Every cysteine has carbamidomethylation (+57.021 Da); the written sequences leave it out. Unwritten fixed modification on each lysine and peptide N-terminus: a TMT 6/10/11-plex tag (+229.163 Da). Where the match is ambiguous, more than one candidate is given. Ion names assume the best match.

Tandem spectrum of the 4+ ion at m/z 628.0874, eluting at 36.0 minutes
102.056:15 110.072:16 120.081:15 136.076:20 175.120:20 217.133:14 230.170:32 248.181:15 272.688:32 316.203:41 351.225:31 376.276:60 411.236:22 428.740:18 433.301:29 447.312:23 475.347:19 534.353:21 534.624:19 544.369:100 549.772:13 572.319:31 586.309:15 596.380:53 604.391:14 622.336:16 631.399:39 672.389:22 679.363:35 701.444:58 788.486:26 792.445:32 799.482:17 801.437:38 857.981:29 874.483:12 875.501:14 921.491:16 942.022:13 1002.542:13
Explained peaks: y(1) +K at 376.276, y(2) +A at 447.312, y(3) +P at 544.369, y(3) 2+ at 272.688, y(5) +PF at 788.486, b(5) at 672.389, b(7) +TT at 874.483, b(8) +Q at 1002.542, imm E at 102.056, imm F at 120.081, tag ion at 230.170
Rank 1: VTGGQTTQVETSSESPFPAK
How sure: highly likely
Other candidates: -
Mods: only the fixed ones; Chemical formula: C103[13C]8H179N25[15N]2O38; Theoretical neutral mass: 2508.3113 Da; Share of listed intensity explained: 33%; Backbone bonds with an ion: 7 of 19; Protein match: Microtubule-associated protein 2 (Map2, P15146); Protein's organism: Rattus norvegicus

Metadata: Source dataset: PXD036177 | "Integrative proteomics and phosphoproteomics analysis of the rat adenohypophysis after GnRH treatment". The origin of the sample is Rattus norvegicus. Experimental condition: material: adenohypophysis; multiplexed conditions: negative control and GnRH (gonadorelin) treated. Enzymatic digestion was performed using trypsin. The fragmentation method was HCD, and the measurements were made on Q Exactive HF.